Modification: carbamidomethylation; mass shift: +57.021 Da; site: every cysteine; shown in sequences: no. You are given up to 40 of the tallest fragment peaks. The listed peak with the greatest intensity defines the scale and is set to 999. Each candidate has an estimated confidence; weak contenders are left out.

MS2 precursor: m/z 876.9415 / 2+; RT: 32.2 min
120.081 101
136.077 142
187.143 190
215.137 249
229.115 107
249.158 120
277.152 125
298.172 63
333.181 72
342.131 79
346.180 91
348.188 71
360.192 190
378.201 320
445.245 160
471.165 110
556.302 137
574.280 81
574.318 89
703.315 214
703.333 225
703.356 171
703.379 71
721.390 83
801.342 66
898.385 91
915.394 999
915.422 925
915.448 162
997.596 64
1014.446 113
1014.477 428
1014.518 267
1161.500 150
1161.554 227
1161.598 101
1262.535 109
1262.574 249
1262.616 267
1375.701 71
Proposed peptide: TIYLTFVPDEEVGGGR (confidence 99%)
Formula: C79H121N19O26; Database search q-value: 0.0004; Precursor neutral mass: 1751.868 Da
Ions assigned: y4 = 346.18; y5 = 445.25; y7 = 703.33; y9 = 915.42; y10 = 1014.48; y11 = 1161.55; y12 = 1262.62; y13 = 1375.70; b2 = 215.14; b3 = 378.20; y8-NH3 = 801.34; y9-NH3 = 898.39; b3-H2O = 360.19; b5-H2O = 574.32; b6-H2O = 721.39; b10-H2O = 1161.60; a2 = 187.14; IY-CO internal = 249.16; IY internal = 277.15; PDE internal = 342.13; TFV internal = 348.19; F immonium = 120.08; Y immonium = 136.08

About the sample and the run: Sample source (organism): Taenia hydatigena. The sample was digested using trypsin. Spectra from TripleTOF 5600.